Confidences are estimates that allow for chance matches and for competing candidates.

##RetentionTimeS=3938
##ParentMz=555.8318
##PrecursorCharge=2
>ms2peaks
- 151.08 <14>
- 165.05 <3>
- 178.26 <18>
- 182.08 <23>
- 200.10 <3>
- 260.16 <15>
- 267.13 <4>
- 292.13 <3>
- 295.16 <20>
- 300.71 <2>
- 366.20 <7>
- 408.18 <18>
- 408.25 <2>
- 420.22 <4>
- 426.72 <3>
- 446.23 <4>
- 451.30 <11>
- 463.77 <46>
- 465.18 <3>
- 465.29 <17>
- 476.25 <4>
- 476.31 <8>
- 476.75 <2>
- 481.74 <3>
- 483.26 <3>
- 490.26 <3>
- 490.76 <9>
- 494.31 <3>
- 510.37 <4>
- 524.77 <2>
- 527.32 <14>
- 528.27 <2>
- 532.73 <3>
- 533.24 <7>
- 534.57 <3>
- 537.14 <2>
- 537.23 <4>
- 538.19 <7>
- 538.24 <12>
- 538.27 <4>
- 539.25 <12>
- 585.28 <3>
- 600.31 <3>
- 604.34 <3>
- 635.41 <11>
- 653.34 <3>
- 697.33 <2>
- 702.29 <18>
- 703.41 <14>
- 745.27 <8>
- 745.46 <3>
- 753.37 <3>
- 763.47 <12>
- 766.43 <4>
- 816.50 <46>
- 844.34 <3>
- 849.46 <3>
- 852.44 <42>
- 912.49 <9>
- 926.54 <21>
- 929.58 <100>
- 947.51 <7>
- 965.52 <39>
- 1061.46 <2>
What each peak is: 182.08 -> y1, 295.16 -> y2, 408.25 -> y3, 635.41 -> y5, 763.47 -> y6, 926.54 -> y7, 463.77 -> y7++, 476.25 -> b4, 604.34 -> b5, 703.41 -> b6, 816.50 -> b7, 929.58 -> b8, 465.29 -> b8++, 292.13 -> internal YQ, 420.22 -> internal YQK
First choice: ALYQKVLLY (0.99)
Modifications: none | Calculated mass: 1109.6485 Da | Intensity explained: 47% | Bond coverage: 7 of 8 | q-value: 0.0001 | Taxon: Homo sapiens | Stretches of unproven order: A1-L2

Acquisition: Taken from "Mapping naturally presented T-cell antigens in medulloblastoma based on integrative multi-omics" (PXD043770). The sample originates from Homo sapiens. The sample: material: brain tumor tissue; clinical group: medulloblastoma; extract: HLA class I immunoprecipitation (W6/32). Protease treatment was omitted before the peptides were measured. How were the spectra acquired? On Orbitrap Fusion Lumos, using CID.